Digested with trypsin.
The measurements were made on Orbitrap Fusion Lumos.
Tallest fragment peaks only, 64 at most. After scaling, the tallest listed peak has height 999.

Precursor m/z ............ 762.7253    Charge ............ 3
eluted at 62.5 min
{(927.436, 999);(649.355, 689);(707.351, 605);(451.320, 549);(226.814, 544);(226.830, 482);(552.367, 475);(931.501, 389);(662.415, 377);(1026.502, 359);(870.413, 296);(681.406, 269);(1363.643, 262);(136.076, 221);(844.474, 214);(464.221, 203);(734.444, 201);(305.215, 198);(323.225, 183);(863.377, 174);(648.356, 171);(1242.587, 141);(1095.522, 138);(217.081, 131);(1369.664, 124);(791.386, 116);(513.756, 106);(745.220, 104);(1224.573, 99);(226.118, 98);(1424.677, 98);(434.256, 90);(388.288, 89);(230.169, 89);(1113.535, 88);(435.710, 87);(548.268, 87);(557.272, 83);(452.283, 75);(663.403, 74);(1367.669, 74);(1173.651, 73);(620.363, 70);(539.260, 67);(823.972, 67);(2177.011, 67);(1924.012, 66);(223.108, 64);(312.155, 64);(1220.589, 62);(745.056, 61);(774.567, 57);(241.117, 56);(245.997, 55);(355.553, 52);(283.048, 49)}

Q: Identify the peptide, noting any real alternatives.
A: (+304.21)-EGTDYGVSEISYETK(+304.21)
How sure: confident, 99%
Other candidates: none in contention

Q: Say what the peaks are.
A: 136.076 -> imm. Y | 217.081 -> internal-TD | 305.215 -> whole tag | 434.256 -> b1 | 451.320 -> y1 | 552.367 -> y2 | 663.403 -> y3-H2O | 681.406 -> y3 | 707.351 -> b4 | 844.474 -> y4 | 870.413 -> b5 | 927.436 -> b6 | 931.501 -> y5 | 1026.502 -> b7 | 1095.522 -> b8-H2O | 1113.535 -> b8 | 1224.573 -> b9-H2O | 1242.587 -> b9 | 1424.677 -> b11-H2O